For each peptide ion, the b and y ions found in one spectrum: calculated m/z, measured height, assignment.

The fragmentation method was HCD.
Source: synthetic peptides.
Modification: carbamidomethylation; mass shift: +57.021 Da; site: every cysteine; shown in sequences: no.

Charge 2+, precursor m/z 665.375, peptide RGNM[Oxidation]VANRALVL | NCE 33
- x:132.102; int:88; label:y1
- x:214.130; int:59; label:b2
- x:231.170; int:474; label:y2
- x:323.160; int:83; label:b6^2+
- x:328.173; int:125; label:b3
- x:458.233; int:713; label:b8^2+
- x:475.208; int:135; label:b4
- x:493.751; int:218; label:b9^2+
- x:550.293; int:312; label:b10^2+
- x:571.393; int:100; label:y5
- x:574.277; int:243; label:b5
- x:599.827; int:999; label:b11^2+
- x:645.314; int:306; label:b6
- x:756.473; int:351; label:y7
- x:759.357; int:150; label:b7
- x:855.541; int:352; label:y8
- x:1173.641; int:213; label:y11

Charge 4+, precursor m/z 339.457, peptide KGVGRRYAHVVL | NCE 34
- x:132.102; int:480; label:y1
- x:186.124; int:13; label:b2
- x:231.170; int:59; label:y2
- x:285.192; int:8; label:b3
- x:327.712; int:27; label:b6^2+
- x:342.530; int:118; label:b9^3+
- x:409.243; int:58; label:b7^2+
- x:429.253; int:11; label:y7^2+
- x:444.762; int:160; label:b8^2+
- x:513.291; int:999; label:b9^2+
- x:562.825; int:36; label:b10^2+
- x:654.416; int:10; label:b6
- x:888.516; int:65; label:b8

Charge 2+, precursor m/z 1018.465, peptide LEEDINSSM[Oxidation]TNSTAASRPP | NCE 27
- x:213.123; int:999; label:y2
- x:243.134; int:278; label:b2
- x:369.224; int:398; label:y3
- x:372.177; int:107; label:b3
- x:456.257; int:612; label:y4
- x:487.203; int:582; label:b4
- x:527.294; int:490; label:y5
- x:598.331; int:339; label:y6
- x:600.288; int:142; label:b5
- x:699.378; int:191; label:y7
- x:714.330; int:91; label:b6
- x:786.410; int:245; label:y8
- x:900.453; int:205; label:y9
- x:912.407; int:190; label:b17^2+
- x:1001.501; int:339; label:y10
- x:1148.536; int:205; label:y11
- x:1235.568; int:354; label:y12
- x:1322.600; int:329; label:y13
- x:1436.643; int:501; label:y14
- x:1823.808; int:135; label:b17

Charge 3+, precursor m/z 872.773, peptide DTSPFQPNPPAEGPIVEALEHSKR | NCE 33
- x:175.119; int:58; label:y1
- x:217.082; int:11; label:b2
- x:303.214; int:11; label:y2
- x:304.114; int:11; label:b3
- x:390.246; int:23; label:y3
- x:401.167; int:20; label:b4
- x:420.738; int:9; label:y7^2+
- x:485.259; int:12; label:y8^2+
- x:527.305; int:57; label:y4
- x:534.793; int:15; label:y9^2+
- x:548.235; int:20; label:b5
- x:639.862; int:12; label:y11^2+
- x:656.347; int:28; label:y5
- x:668.373; int:29; label:y12^2+
- x:676.294; int:29; label:b6
- x:732.894; int:17; label:y13^2+
- x:768.412; int:20; label:y14^2+
- x:769.432; int:33; label:y6
- x:773.346; int:4; label:b7
- x:816.939; int:114; label:y15^2+
- x:840.469; int:48; label:y7
- x:865.465; int:999; label:y16^2+
- x:887.389; int:5; label:b8
- x:922.487; int:22; label:y17^2+
- x:969.511; int:63; label:y8
- x:971.013; int:173; label:y18^2+
- x:1068.580; int:37; label:y9
- x:1108.577; int:5; label:y20^2+
- x:1278.716; int:37; label:y11
- x:1335.738; int:66; label:y12
- x:1464.781; int:21; label:y13
- x:1535.818; int:14; label:y14
- x:1632.870; int:31; label:y15
- x:1729.923; int:10; label:y16

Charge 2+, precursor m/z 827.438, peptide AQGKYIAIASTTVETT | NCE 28
- x:120.066; int:238; label:y1
- x:200.103; int:319; label:b2
- x:221.113; int:691; label:y2
- x:257.124; int:66; label:b3
- x:350.156; int:245; label:y3
- x:385.219; int:145; label:b4
- x:423.248; int:128; label:b8^2+
- x:449.224; int:87; label:y4
- x:458.766; int:327; label:b9^2+
- x:502.282; int:265; label:b10^2+
- x:548.283; int:256; label:b5
- x:550.272; int:72; label:y5
- x:552.806; int:14; label:b11^2+
- x:603.330; int:58; label:b12^2+
- x:651.320; int:46; label:y6
- x:652.864; int:25; label:b13^2+
- x:661.367; int:707; label:b6
- x:699.380; int:63; label:y13^2+
- x:732.404; int:561; label:b7
- x:738.352; int:74; label:y7
- x:767.909; int:114; label:b15^2+
- x:845.488; int:999; label:b8
- x:916.525; int:550; label:b9
- x:922.473; int:37; label:y9
- x:993.510; int:39; label:y10
- x:1003.557; int:216; label:b10
- x:1104.605; int:124; label:b11
- x:1205.652; int:148; label:b12
- x:1304.721; int:164; label:b13
- x:1397.752; int:18; label:y13
- x:1433.763; int:165; label:b14
- x:1454.774; int:39; label:y14

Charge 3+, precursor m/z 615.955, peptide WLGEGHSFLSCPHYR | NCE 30
- x:175.119; int:131; label:y1
- x:238.124; int:17; label:y3^2+
- x:286.651; int:213; label:y4^2+
- x:300.171; int:127; label:b2
- x:338.182; int:110; label:y2
- x:366.666; int:55; label:y5^2+
- x:410.182; int:45; label:y6^2+
- x:475.241; int:76; label:y3
- x:540.258; int:19; label:y8^2+
- x:572.294; int:653; label:y4
- x:583.774; int:20; label:y9^2+
- x:652.304; int:82; label:y10^2+
- x:680.814; int:149; label:y11^2+
- x:732.325; int:167; label:y5
- x:773.846; int:999; label:y13^2+
- x:819.357; int:376; label:y6
- x:830.388; int:452; label:y14^2+
- x:914.416; int:18; label:b8
- x:932.441; int:188; label:y7
- x:1079.509; int:198; label:y8
- x:1166.541; int:198; label:y9

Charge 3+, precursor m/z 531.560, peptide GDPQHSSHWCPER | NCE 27
- x:173.056; int:158; label:b2
- x:175.119; int:102; label:y1
- x:374.166; int:149; label:y5^2+
- x:401.214; int:234; label:y3
- x:423.678; int:81; label:b8^2+
- x:442.695; int:96; label:y6^2+
- x:486.211; int:69; label:y7^2+
- x:516.718; int:81; label:b9^2+
- x:529.727; int:258; label:y8^2+
- x:535.226; int:21; label:b5
- x:561.245; int:320; label:y4
- x:596.733; int:73; label:b10^2+
- x:598.257; int:999; label:y9^2+
- x:662.286; int:146; label:y10^2+
- x:709.290; int:21; label:b7
- x:709.781; int:31; label:b12^2+
- x:710.812; int:979; label:y11^2+
- x:747.324; int:260; label:y5
- x:846.349; int:68; label:b8
- x:884.383; int:22; label:y6
- x:971.415; int:35; label:y7
- x:1058.447; int:32; label:y8

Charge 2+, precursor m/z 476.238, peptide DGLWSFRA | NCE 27
- x:173.056; int:64; label:b2
- x:246.156; int:28; label:y2
- x:286.140; int:229; label:b3
- x:333.672; int:99; label:y5^2+
- x:390.214; int:55; label:y6^2+
- x:393.224; int:111; label:y3
- x:418.724; int:2; label:y7^2+
- x:431.714; int:7; label:b7^2+
- x:472.219; int:70; label:b4
- x:480.257; int:743; label:y4
- x:559.251; int:11; label:b5
- x:666.336; int:999; label:y5
- x:779.420; int:23; label:y6
- x:836.441; int:3; label:y7

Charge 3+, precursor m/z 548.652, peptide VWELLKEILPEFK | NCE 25
- x:147.113; int:15; label:y1
- x:260.642; int:67; label:y4^2+
- x:286.155; int:254; label:b2
- x:294.181; int:109; label:y2
- x:317.184; int:16; label:y5^2+
- x:385.234; int:3; label:b6^2+
- x:415.198; int:45; label:b3
- x:423.224; int:5; label:y3
- x:438.247; int:8; label:y7^2+
- x:449.755; int:34; label:b7^2+
- x:502.295; int:45; label:y8^2+
- x:506.297; int:29; label:b8^2+
- x:520.277; int:425; label:y4
- x:528.282; int:35; label:b4
- x:558.837; int:45; label:y9^2+
- x:562.839; int:24; label:b9^2+
- x:615.379; int:127; label:y10^2+
- x:633.361; int:111; label:y5
- x:641.366; int:43; label:b5
- x:679.900; int:999; label:y11^2+
- x:746.445; int:55; label:y6
- x:769.461; int:9; label:b6
- x:772.940; int:660; label:y12^2+
- x:875.487; int:68; label:y7
- x:898.503; int:110; label:b7
- x:1003.582; int:16; label:y8
- x:1011.587; int:109; label:b8
- x:1116.666; int:3; label:y9
- x:1124.671; int:29; label:b9